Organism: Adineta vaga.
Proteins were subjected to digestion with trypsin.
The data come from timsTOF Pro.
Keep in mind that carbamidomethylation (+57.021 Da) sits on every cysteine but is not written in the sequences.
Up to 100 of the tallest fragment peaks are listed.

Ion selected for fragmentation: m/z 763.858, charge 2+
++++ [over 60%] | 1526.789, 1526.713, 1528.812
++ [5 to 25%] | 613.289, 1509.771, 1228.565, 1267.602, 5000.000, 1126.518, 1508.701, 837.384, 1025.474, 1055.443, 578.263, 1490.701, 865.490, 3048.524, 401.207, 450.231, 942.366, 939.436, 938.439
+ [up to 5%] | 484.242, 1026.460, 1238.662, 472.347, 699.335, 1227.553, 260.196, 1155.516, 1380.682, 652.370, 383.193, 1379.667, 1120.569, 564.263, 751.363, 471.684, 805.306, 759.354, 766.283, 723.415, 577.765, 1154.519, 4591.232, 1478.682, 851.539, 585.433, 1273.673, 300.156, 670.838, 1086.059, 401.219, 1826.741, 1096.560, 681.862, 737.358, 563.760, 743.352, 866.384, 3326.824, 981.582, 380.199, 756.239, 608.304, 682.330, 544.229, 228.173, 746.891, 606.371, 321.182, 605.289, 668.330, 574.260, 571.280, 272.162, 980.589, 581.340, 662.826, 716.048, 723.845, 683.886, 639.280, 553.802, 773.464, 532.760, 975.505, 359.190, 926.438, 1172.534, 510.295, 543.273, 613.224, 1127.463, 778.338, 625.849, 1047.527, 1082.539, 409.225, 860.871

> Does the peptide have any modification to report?
Yes, modified as follows: acetylation on the N-terminus.

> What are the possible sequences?
(ac)-SGLTTSTSHYTSSR (confidence 0.99)

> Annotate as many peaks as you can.
y4+ 450.231 | y5+ 613.289 | y7+ 837.384 | y8+ 938.439 | y9+ 1025.474 | y10+ 1126.518 | y10++ 563.760 | y11+ 1227.553 | y12++ 670.838 | y13++ 699.335 | b3+ 300.156 | b4+ 401.207 | y11-H2O++ 605.289 | y13-H2O+ 1379.667 | b4-H2O+ 383.193 | b5-H2O+ 484.242 | b6-H2O+ 571.280 | b8-H2O+ 759.354 | a3+ 272.162 | p+ 1526.713 | y8+ isotope 939.436 | y13-H2O+ isotope 1380.682